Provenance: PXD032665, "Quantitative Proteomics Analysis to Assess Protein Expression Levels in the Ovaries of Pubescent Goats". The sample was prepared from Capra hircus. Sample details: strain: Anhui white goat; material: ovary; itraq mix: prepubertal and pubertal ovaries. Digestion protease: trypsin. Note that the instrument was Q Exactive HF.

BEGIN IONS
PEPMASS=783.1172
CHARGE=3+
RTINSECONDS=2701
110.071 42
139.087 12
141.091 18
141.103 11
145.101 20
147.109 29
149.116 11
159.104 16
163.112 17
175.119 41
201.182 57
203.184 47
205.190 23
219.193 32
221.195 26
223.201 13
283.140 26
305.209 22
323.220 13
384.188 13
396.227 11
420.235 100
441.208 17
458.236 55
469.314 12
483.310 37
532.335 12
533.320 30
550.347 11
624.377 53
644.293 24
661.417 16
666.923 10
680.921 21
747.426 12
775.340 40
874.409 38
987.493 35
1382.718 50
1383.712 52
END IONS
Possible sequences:
1. [iTRAQ8plex]-DLK[iTRAQ8plex]PANILVMGEGPER, probability 0.90
Mods: an iTRAQ 8-plex tag on the N-terminus and an iTRAQ 8-plex tag on K3 | Formula: C89[13C]14H175N27[15N]2O30S | Theoretical neutral mass: 2346.3191 Da | Error: +4.6 ppm | Explained intensity: 56% | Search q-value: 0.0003 | Precursor neutral mass: 2346.330 Da | Residues the ladder does not order: P4-N6, G11-E12, G13-E15
Peaks accounted for:
y1+	175.119
internal-PAN	283.140
y3-NH3+	384.188
b1+	420.235
y4-NH3+	441.208
y4+	458.236
b3++	483.310
b2+	533.320
b6++	624.377
y6+	644.293
b7++	680.921
y7+	775.340
y8+	874.409
y9+	987.493
y13+	1382.718
y13+ 13C	1383.712